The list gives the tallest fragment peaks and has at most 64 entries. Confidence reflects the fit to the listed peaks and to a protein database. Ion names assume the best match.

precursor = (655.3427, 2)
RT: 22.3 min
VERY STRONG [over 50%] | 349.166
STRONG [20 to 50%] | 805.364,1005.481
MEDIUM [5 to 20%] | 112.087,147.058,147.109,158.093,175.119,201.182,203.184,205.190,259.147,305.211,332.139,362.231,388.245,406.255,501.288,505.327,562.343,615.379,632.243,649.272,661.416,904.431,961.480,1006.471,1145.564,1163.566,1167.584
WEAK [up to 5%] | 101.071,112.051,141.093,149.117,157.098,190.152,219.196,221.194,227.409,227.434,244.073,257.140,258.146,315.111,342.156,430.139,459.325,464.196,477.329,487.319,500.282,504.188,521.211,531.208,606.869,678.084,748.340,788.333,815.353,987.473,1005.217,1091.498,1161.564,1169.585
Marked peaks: 175.119 -> y1+ +R, 349.166 -> y2+ +C(pam), 464.196 -> y3+ +D, 521.211 -> y4+ +G, 649.272 -> y5+ +Q, 748.340 -> y6+ +V, 805.364 -> y7+ +G, 904.431 -> y8+ +V, 406.255 -> b1+ +(itraq8)-T, 505.327 -> b2+ +V, 562.343 -> b3+ +G, 661.416 -> b4+ +V, 158.093 -> y1-NH3+, 332.139 -> y2-NH3+, 504.188 -> y4-NH3+, 632.243 -> y5-NH3+, 788.333 -> y7-NH3+, 487.319 -> b2-H2O+, 477.329 -> a2+, 157.098 -> internal VG, 101.071 -> imm(Q), 112.087 -> imm(R-NH3), 305.211 -> cleaved tag
Likeliest peptide: (itraq8)-TVGVQGDC(pam)R, probable, 90%
Formula: C46[13C]7H92N17[15N]O18S
Calculated monoisotopic mass: 1308.6763 Da
Error: -4.2 ppm
Cleavages seen: 8 of 8
Order not shown by the fragments: none

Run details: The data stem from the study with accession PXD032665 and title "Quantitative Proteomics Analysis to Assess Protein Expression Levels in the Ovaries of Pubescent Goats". The specimen is from Capra hircus. Ovarian proteins extracted, trypsin digested, iTRAQ labelled and pooled; Easy-nLC 1200 C18 nano-LC (60 min gradient) coupled to Orbitrap Exploris 480, nano-ESI positive, data-dependent acquisition with HCD. For digestion, trypsin was used.